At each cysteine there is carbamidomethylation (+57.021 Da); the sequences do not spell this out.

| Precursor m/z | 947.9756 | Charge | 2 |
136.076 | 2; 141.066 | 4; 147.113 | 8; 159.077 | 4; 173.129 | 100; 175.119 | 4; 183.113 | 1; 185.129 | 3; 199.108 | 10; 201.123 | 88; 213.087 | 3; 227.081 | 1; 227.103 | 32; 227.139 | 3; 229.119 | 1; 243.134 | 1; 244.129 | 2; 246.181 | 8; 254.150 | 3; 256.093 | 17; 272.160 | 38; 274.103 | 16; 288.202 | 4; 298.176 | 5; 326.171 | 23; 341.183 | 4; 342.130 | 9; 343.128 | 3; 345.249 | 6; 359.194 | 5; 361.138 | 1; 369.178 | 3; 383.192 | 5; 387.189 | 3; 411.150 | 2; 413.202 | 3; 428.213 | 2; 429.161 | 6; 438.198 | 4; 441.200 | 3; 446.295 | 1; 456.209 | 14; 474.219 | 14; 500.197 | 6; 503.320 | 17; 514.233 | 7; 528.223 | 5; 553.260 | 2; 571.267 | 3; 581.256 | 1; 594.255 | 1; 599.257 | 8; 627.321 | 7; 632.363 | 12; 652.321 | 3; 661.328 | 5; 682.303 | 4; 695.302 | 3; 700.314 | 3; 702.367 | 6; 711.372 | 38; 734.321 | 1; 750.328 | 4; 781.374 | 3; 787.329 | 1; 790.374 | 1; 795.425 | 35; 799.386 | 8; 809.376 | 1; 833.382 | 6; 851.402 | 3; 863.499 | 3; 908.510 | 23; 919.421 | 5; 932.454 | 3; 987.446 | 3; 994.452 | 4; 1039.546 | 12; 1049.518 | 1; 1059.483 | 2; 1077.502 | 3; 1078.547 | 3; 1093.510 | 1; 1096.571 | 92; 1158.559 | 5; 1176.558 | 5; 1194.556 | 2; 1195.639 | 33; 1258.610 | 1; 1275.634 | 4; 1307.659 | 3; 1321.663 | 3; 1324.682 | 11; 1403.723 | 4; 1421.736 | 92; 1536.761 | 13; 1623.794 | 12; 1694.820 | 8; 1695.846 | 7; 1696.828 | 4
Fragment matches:
- 147.113: y1
- 246.181: y2
- 345.249: y3
- 446.295: y4
- 503.320: y5
- 632.363: y6
- 795.425: y7
- 908.510: y8
- 1039.546: y9
- 1096.571: y10
- 1195.639: y11
- 1324.682: y12
- 1421.736: y13
- 711.372: y13 2+
- 1536.761: y14
- 1623.794: y15
- 1694.820: y16
- 201.123: b2
- 272.160: b3
- 359.194: b4
- 474.219: b5
- 571.267: b6
- 700.314: b7
- 799.386: b8
- 987.446: b10
- 1307.659: y12-NH3
- 1403.723: y13-H2O
- 702.367: y13-H2O 2+
- 183.113: b2-H2O
- 254.150: b3-H2O
- 341.183: b4-H2O
- 456.209: b5-H2O
- 553.260: b6-H2O
- 682.303: b7-H2O
- 781.374: b8-H2O
- 173.129: a2
- 141.066: int(AS-H2O)
- 159.077: int(AS)
- 185.129: int(IA)
- 199.108: int(PE-CO)
- 213.087: int(DP)
- 227.103: int(PE)
- 229.119: int(EV)
- 256.093: int(ASD-H2O)
- 274.103: int(ASD)
- 326.171: int(PEV)
- 342.130: int(DPE)
- 383.192: int(PEVG)
- 387.189: int(IASD)
- 429.161: int(SDPE)
- 441.200: int(DPEV)
- 514.233: int(PEVGM)
- 627.321: int(PEVGMI)
- 136.076: Y immonium
Top hit: SIASDPEVGMIYEGTVVK
Probability correct: 99%
Modifications: none
Elemental formula: C83H135N19O29S
Matched intensity: 86%
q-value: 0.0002
Source protein: Polyribonucleotide nucleotidyltransferase (pnp, A0A9W6GSX5)
Measured neutral mass: 1893.937 Da

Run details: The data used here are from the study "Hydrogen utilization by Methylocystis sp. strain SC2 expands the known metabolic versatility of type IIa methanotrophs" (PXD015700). The sample was prepared from Methylocystis hydrogenophila. Conditions of this sample: strain: SC2; material: cells. The sample was digested using trypsin. The peptides were measured on Q Exactive.